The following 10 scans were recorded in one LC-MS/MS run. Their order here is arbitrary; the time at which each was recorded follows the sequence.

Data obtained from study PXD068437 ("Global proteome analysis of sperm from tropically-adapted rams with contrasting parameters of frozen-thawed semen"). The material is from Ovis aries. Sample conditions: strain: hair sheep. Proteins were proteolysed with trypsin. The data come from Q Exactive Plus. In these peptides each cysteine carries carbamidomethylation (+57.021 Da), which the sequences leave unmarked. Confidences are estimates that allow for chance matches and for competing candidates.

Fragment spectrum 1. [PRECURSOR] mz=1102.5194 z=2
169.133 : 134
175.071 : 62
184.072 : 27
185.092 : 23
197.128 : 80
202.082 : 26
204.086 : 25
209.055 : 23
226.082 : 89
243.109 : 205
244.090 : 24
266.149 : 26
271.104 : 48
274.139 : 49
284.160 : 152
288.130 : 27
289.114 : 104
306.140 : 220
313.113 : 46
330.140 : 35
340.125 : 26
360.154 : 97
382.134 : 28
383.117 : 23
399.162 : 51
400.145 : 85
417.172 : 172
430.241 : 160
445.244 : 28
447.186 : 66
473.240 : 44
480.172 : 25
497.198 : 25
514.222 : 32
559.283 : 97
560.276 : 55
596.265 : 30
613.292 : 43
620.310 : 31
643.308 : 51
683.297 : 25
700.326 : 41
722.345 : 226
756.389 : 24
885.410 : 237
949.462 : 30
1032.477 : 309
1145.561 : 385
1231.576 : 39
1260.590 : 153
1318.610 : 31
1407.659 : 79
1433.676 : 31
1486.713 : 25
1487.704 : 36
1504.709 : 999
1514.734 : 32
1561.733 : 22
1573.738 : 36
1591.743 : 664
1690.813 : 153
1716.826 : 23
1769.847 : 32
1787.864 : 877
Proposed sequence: SSNQPVSPFDIFYYERPSA - 99%
Fragment annotation: 169.133 (internal-PV-28), 175.071 (b2), 184.072 (internal-SN-18), 185.092 (internal-SP), 197.128 (internal-PV), 202.082 (internal-SN), 243.109 (internal-NQ), 266.149 (internal-PVS-18), 271.104 (b3-18), 274.139 (y3), 284.160 (internal-PVS), 289.114 (b3), 330.140 (internal-SNQ), 360.154 (internal-PFD), 399.162 (b4-18), 400.145 (b4-17), 417.172 (b4), 430.241 (y4), 447.186 (internal-SPFD), 473.240 (internal-PFDI), 497.198 (b5-17), 514.222 (b5), 559.283 (y5), 596.265 (b6-17), 613.292 (b6), 620.310 (internal-PFDIF), 643.308 (internal-PVSPFD), 683.297 (b7-17), 700.326 (b7), 722.345 (y6), 885.410 (y7), 949.462 (y16-18(2+)), 1032.477 (y8), 1145.561 (y9), 1260.590 (y10), 1407.659 (y11), 1504.709 (y12), 1573.738 (y13-18), 1591.743 (y13), 1690.813 (y14), 1769.847 (y15-18), 1787.864 (y15)
Retention time: 90.1 min

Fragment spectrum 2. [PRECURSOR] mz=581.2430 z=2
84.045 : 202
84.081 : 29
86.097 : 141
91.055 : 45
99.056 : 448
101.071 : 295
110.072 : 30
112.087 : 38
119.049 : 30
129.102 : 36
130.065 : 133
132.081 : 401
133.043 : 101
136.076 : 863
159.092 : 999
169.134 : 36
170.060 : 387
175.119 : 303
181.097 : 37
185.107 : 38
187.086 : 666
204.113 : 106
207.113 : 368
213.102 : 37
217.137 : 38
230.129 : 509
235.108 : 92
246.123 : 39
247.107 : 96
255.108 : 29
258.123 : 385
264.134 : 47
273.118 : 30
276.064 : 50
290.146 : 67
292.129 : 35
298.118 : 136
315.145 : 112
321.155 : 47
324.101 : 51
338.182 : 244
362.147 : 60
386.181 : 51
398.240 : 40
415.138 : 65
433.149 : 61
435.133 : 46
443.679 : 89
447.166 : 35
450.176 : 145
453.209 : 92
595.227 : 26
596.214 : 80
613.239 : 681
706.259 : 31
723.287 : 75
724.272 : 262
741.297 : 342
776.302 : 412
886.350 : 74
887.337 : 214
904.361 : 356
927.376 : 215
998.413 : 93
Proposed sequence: YAWQYCDR - 99%
Fragment annotation: 84.045 (Imm-Q-17), 101.071 (Imm-Q), 112.087 (Imm-R-17), 133.043 (Imm-C(cam)), 136.076 (Imm-Y), 159.092 (Imm-W), 175.119 (y1), 207.113 (a2), 230.129 (internal-AW-28), 235.108 (b2), 258.123 (internal-AW), 264.134 (internal-QY-28), 273.118 (y2-17), 276.064 (internal-CD), 290.146 (y2), 292.129 (internal-QY), 298.118 (y4-18(2+)), 315.145 (internal-WQ), 324.101 (internal-YC), 362.147 (y5-18(2+)), 386.181 (internal-AWQ), 433.149 (y3-17), 450.176 (y3), 595.227 (y4-18), 596.214 (y4-17), 613.239 (y4), 723.287 (y5-18), 724.272 (y5-17), 741.297 (y5), 927.376 (y6), 998.413 (y7)
Retention time: 35.0 min

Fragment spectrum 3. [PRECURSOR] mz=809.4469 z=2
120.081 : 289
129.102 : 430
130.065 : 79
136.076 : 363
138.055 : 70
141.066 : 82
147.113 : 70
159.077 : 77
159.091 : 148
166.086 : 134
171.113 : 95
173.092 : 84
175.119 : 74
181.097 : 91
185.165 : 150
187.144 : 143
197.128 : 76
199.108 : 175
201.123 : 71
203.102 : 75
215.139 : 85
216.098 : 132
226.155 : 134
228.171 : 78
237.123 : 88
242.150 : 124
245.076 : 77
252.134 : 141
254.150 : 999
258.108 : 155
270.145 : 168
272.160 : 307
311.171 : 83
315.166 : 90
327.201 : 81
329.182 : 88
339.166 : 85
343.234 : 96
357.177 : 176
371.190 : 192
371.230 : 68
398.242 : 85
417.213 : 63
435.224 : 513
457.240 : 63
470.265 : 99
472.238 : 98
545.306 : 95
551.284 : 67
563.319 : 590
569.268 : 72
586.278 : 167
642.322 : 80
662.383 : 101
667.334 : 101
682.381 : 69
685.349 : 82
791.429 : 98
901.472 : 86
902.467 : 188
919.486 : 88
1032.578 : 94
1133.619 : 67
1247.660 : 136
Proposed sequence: GTLVNTLQEVKPTAF - 99%
Fragment annotation: 120.081 (Imm-F), 141.066 (b2-18), 159.077 (b2), 166.086 (y1), 171.113 (internal-PT-28), 173.092 (internal-TA), 181.097 (internal-PT-18), 187.144 (internal-TL-28), 197.128 (internal-TL-18), 199.108 (internal-PT), 215.139 (internal-TL), 216.098 (internal-NT), 226.155 (internal-KP), 228.171 (internal-VK), 237.123 (y2), 242.150 (internal-LQ), 252.134 (internal-PTA-18), 254.150 (b3-18), 258.108 (internal-QE), 270.145 (internal-PTA), 272.160 (b3), 311.171 (internal-NTL-18), 315.166 (internal-VNT), 327.201 (internal-LVN), 329.182 (internal-NTL), 339.166 (internal-QEV-18), 343.234 (a4), 357.177 (internal-QEV), 371.190 (internal-LQE), 371.230 (b4), 398.242 (internal-KPTA), 417.213 (y4-18), 435.224 (y4), 457.240 (internal-NTLQ), 472.238 (internal-TLQE), 545.306 (y5-18), 563.319 (y5), 662.383 (y6), 682.381 (b7-17), 791.429 (y7), 901.472 (y8-18), 902.467 (y8-17), 919.486 (y8), 1032.578 (y9), 1133.619 (y10), 1247.660 (y11)
Retention time: 69.5 min

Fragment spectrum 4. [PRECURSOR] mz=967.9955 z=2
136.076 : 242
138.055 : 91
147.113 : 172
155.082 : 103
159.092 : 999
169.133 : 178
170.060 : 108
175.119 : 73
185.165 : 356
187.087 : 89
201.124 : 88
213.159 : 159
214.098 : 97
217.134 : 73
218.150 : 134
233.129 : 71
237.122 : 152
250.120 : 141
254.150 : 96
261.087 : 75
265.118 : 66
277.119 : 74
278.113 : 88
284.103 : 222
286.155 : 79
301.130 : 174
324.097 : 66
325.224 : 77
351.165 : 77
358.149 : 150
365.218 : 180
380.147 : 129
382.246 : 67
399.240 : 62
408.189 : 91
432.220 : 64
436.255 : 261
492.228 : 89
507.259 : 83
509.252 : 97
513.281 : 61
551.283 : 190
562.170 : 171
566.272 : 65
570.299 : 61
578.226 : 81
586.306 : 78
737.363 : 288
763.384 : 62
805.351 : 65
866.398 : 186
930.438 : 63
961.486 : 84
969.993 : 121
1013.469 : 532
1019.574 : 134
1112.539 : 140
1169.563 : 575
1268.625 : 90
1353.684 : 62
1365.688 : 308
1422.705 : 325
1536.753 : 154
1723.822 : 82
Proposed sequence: IVWNGPVGVFEWDAFAK - 99%
Fragment annotation: 147.113 (y1), 155.082 (internal-GP), 159.092 (Imm-W), 185.165 (a2), 201.124 (y2-17), 213.159 (b2), 218.150 (y2), 254.150 (internal-GPV), 277.119 (internal-FE), 286.155 (internal-VW), 301.130 (internal-WN), 358.149 (internal-WNG), 365.218 (y3), 399.240 (b3), 436.255 (y4), 513.281 (b4), 551.283 (y5), 570.299 (b5), 578.226 (internal-FEWD), 737.363 (y6), 866.398 (y7), 1013.469 (y8), 1112.539 (y9), 1169.563 (y10), 1268.625 (y11), 1365.688 (y12), 1422.705 (y13), 1536.753 (y14)
Retention time: 105.7 min

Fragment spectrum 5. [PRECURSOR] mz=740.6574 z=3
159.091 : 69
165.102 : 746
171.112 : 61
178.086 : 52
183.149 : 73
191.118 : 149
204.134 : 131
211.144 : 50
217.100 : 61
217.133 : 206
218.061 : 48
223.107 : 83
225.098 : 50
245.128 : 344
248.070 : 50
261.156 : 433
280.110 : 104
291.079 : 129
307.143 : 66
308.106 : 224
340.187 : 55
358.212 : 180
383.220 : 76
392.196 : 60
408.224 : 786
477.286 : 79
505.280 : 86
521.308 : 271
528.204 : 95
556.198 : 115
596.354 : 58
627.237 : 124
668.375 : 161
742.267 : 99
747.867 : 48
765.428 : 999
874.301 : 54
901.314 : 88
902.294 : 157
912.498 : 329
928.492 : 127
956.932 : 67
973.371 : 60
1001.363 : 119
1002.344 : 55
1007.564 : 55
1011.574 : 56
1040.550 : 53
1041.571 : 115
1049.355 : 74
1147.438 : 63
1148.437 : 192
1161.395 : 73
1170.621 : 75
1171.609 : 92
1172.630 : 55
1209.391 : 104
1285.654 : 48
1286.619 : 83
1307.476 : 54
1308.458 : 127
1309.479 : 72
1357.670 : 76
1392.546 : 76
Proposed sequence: FCSESDHAN[Deamidated]CVFPFIFGGK - 98%
Fragment annotation: 204.134 (y2), 217.133 (internal-FP-28), 245.128 (internal-FP), 248.070 (internal-CS), 261.156 (y3), 280.110 (a2), 308.106 (b2), 358.212 (internal-PFI), 383.220 (y7(2+)), 392.196 (internal-FPF), 408.224 (y4), 505.280 (internal-FPFI), 521.308 (y5), 668.375 (y6), 747.867 (y13(2+)), 765.428 (y7), 912.498 (y8), 956.932 (y17(2+)), 1011.574 (y9), 1049.355 (b9), 1171.609 (y10), 1209.391 (b10), 1286.619 (y11), 1308.458 (b11), 1357.670 (y12)
Retention time: 81.8 min

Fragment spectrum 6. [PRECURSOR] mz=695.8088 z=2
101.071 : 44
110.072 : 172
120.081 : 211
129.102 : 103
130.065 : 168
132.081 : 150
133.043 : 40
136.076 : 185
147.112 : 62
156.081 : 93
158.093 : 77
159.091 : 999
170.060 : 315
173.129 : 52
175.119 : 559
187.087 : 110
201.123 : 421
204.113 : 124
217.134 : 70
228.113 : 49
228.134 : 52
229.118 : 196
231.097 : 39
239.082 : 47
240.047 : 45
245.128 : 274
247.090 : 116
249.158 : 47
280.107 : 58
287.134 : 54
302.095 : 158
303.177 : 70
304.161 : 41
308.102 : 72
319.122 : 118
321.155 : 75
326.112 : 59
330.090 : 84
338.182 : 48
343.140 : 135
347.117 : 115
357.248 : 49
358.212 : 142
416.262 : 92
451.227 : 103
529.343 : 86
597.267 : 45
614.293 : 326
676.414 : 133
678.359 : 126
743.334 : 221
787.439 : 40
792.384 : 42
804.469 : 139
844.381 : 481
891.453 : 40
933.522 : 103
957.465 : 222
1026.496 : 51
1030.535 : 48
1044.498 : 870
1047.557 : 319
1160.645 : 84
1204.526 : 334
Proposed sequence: WCSLTEYFER - 99%
Fragment annotation: 120.081 (Imm-F), 133.043 (Imm-C(cam)), 136.076 (Imm-Y), 158.093 (y1-17), 159.091 (Imm-W), 173.129 (internal-SL-28), 175.119 (y1), 201.123 (internal-SL), 231.097 (internal-TE), 287.134 (y2-17), 304.161 (y2), 319.122 (a2), 347.117 (b2), 451.227 (y3), 597.267 (y4-17), 614.293 (y4), 743.334 (y5), 844.381 (y6), 957.465 (y7), 1026.496 (y8-18), 1044.498 (y8), 1204.526 (y9)
Retention time: 66.7 min

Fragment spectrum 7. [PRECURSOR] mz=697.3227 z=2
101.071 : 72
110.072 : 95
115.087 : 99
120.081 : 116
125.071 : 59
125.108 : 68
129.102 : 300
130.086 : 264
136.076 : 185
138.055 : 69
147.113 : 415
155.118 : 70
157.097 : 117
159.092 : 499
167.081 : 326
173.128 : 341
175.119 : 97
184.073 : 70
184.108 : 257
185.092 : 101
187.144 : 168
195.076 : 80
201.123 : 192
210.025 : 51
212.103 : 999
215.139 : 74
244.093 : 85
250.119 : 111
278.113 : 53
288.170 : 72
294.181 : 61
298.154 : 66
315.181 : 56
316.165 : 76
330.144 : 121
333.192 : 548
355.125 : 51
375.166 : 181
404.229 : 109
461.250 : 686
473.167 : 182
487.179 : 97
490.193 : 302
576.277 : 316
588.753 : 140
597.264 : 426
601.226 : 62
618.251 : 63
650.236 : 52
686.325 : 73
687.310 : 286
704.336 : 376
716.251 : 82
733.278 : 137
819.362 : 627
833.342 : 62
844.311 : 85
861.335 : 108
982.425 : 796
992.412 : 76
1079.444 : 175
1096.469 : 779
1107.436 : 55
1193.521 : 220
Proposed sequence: LSPNYDQDGAWK - 99%
Fragment annotation: 101.071 (Imm-Q), 129.102 (y1-18), 130.086 (y1-17), 136.076 (Imm-Y), 147.113 (y1), 157.097 (internal-SP-28), 159.092 (Imm-W), 167.081 (internal-SP-18), 173.128 (a2), 184.108 (internal-PN-28), 185.092 (internal-SP), 201.123 (b2), 212.103 (internal-PN), 244.093 (internal-DQ), 250.119 (internal-NY-28), 278.113 (internal-NY), 315.181 (y2-18), 316.165 (y2-17), 333.192 (y2), 375.166 (internal-PNY), 404.229 (y3), 461.250 (y4), 490.193 (internal-PNYD), 576.277 (y5), 588.753 (y10-17(2+)), 597.264 (y10(2+)), 618.251 (internal-PNYDQ), 686.325 (y6-18), 687.310 (y6-17), 704.336 (y6), 733.278 (internal-PNYDQD), 819.362 (y7), 982.425 (y8), 1079.444 (y9-17), 1096.469 (y9), 1193.521 (y10)
Retention time: 33.8 min

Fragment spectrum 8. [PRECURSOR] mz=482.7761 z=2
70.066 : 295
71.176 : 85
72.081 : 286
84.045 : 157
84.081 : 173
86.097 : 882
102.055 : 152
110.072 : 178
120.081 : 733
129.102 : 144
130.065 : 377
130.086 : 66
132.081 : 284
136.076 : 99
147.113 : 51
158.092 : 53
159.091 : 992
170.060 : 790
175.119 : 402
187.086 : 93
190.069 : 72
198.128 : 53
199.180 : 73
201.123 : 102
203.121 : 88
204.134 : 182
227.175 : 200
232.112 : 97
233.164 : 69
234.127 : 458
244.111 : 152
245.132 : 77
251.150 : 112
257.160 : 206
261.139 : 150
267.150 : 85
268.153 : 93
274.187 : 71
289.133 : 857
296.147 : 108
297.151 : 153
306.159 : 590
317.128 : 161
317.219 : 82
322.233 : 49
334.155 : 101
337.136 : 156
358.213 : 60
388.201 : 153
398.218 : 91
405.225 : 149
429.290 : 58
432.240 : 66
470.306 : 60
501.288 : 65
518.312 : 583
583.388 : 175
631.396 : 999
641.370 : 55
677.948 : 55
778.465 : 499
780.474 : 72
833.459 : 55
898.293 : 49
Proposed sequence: WFLLMVR - 99%
Fragment annotation: 72.081 (Imm-V), 86.097 (Imm-L/I), 120.081 (Imm-F), 158.092 (y1-17), 159.091 (Imm-W), 175.119 (y1), 199.180 (internal-LL-28), 227.175 (internal-LL), 245.132 (internal-LM), 257.160 (y2-17), 274.187 (y2), 306.159 (a2), 334.155 (b2), 358.213 (internal-LLM), 388.201 (y3-17), 405.225 (y3), 501.288 (y4-17), 518.312 (y4), 631.396 (y5), 778.465 (y6)
Retention time: 80.9 min

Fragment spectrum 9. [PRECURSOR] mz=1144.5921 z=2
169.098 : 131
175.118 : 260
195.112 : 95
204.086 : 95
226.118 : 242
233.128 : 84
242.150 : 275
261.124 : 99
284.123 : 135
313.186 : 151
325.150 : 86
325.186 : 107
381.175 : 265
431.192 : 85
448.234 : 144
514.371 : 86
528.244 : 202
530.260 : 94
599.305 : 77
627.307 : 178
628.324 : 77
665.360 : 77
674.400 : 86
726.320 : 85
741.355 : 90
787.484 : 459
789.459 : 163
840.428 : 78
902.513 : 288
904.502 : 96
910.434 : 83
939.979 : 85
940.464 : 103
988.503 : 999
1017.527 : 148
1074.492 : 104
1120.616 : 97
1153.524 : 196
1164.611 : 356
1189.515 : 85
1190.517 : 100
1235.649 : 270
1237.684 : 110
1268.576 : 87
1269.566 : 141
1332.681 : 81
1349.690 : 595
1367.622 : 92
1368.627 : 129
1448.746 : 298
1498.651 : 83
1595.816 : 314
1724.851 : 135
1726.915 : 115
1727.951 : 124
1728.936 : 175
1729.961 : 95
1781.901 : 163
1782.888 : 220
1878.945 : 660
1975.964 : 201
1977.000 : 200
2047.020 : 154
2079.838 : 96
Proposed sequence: IQAPPGEFVNAFDDLCLLIR - 99%
Fragment annotation: 169.098 (internal-AP), 175.118 (y1), 195.112 (internal-PP), 242.150 (b2), 284.123 (internal-PGE), 313.186 (b3), 381.175 (internal-PPGE), 431.192 (internal-PGEF), 514.371 (y4), 528.244 (internal-PPGEF), 530.260 (internal-PGEFV), 674.400 (y5), 787.484 (y6), 840.428 (b8), 902.513 (y7), 939.979 (y16(2+)), 988.503 (y17(2+)), 1017.527 (y8), 1164.611 (y9), 1235.649 (y10), 1332.681 (y11-17), 1349.690 (y11), 1448.746 (y12), 1595.816 (y13), 1724.851 (y14), 1781.901 (y15), 1878.945 (y16), 1975.964 (y17), 2047.020 (y18)
Retention time: 123.9 min

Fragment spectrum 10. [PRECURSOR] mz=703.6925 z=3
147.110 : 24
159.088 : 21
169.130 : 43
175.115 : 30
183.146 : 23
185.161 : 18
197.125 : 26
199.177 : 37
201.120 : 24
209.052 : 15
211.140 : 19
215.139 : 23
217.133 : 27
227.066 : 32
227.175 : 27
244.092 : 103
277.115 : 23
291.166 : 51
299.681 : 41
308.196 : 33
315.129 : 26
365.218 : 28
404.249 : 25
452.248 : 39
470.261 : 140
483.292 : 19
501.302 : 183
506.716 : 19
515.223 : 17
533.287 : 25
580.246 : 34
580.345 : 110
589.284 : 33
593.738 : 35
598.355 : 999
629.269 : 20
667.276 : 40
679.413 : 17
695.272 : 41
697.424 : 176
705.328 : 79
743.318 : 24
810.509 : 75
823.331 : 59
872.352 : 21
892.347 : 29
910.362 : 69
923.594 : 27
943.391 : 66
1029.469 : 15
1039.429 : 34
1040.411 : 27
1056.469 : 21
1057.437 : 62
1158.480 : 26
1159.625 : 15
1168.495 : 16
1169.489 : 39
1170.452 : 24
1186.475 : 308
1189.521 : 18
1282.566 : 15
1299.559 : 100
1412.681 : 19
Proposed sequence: DQAENHQSFEILVPPLGSK - 99%
Fragment annotation: 227.066 (b2-17), 227.175 (internal-IL), 244.092 (b2), 291.166 (y3), 299.681 (y6(2+)), 308.196 (internal-PPL), 315.129 (b3), 365.218 (internal-PPLG), 404.249 (y4), 452.248 (internal-PPLGS), 483.292 (y5-18), 501.302 (y5), 580.345 (y6-18), 593.738 (b10(2+)), 598.355 (y6), 667.276 (a6), 679.413 (y7-18), 695.272 (b6), 697.424 (y7), 810.509 (y8), 823.331 (b7), 892.347 (b8-18), 910.362 (b8), 923.594 (y9), 1039.429 (b9-18), 1040.411 (b9-17), 1057.437 (b9), 1158.480 (a10), 1186.475 (b10), 1299.559 (b11)
Retention time: 63.4 min